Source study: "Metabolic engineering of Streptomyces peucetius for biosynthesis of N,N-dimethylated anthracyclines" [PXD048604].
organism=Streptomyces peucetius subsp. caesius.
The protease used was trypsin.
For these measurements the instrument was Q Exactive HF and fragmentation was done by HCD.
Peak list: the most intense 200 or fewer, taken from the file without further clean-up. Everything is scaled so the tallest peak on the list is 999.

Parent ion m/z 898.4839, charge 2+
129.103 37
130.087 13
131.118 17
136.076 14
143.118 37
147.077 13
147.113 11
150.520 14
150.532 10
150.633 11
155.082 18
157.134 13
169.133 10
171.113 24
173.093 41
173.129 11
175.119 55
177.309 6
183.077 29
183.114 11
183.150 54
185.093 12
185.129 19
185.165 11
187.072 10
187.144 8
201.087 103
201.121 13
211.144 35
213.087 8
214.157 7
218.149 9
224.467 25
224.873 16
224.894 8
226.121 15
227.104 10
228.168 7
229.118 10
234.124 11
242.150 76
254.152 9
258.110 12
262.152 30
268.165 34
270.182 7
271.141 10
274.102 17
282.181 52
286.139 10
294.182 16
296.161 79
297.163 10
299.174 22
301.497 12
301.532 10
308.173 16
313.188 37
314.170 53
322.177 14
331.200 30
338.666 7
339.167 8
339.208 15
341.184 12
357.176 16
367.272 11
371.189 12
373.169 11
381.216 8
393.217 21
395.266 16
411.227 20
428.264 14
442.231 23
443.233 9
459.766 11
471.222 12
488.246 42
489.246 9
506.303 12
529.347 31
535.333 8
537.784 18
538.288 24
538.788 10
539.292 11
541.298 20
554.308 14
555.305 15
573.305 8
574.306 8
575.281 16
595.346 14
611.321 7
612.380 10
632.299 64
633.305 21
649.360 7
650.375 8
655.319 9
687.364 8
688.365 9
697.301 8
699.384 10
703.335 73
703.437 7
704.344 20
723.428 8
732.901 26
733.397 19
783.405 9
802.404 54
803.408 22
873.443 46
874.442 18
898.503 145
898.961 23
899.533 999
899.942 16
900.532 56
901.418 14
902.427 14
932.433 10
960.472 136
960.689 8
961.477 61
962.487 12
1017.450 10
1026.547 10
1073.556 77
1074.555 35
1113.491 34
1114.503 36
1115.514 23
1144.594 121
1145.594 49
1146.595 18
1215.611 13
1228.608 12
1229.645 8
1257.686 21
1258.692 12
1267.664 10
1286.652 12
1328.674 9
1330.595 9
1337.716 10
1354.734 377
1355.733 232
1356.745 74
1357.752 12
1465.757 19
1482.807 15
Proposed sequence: EALQPIALSAVAGSPESR (confidence 99%)
Mods: none | Calculated mass: 1794.9476 Da | Cleavages seen: 15 of 17 | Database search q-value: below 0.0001 | Source protein: MurR/RpiR family transcriptional regulator (OGH68_02660, A0ABY6I3M7) | Protein positions: 94-111 | Species: Streptomyces peucetius | Observed mass: 1794.953 Da | Residues the ladder does not order: E1-A2, P15-E16
Fragment annotation: int AV-CO (143.12), int AL-CO (157.13), int AV (171.11), a2 (173.09), int LS-CO (173.13), y1 (175.12), b2-H2O (183.08), int LS-H2O (183.11), int PI-CO (183.15), int SP (185.09), int AL (185.13), b2 (201.09), int LS (201.12), int PI (211.14), int LQ-CO (214.16), int QP (226.12), int PE (227.10), int LQ (242.15), y2 (262.15), int PIA (282.18), b3-H2O (296.16), b3-H2O iso1 (297.16), int AVAG (299.17), int ALQ (313.19), b3 (314.17), int PIAL (395.27), b4 (442.23), b4 iso1 (443.23), y4-NH3 (471.22), y4 (488.25), y4 iso1 (489.25), y5 (575.28), y6 (632.30), y6 iso1 (633.31), y7 (703.34), y7 iso1 (704.34), y15-H2O++ (732.90), y15-H2O++ iso1 (733.40), y8 (802.40), y8 iso1 (803.41), y9 (873.44), y9 iso1 (874.44), y10 (960.47), y10 iso1 (961.48), y10 iso2 (962.49), y11 (1073.56), y11 iso1 (1074.56), y12 (1144.59), y12 iso1 (1145.59), y12 iso2 (1146.60), y13 (1257.69), y13 iso1 (1258.69), y14-NH3 (1337.72), y14 (1354.73), y14 iso1 (1355.73), y14 iso2 (1356.75), y14 iso3 (1357.75), y15-NH3 (1465.76), y15 (1482.81)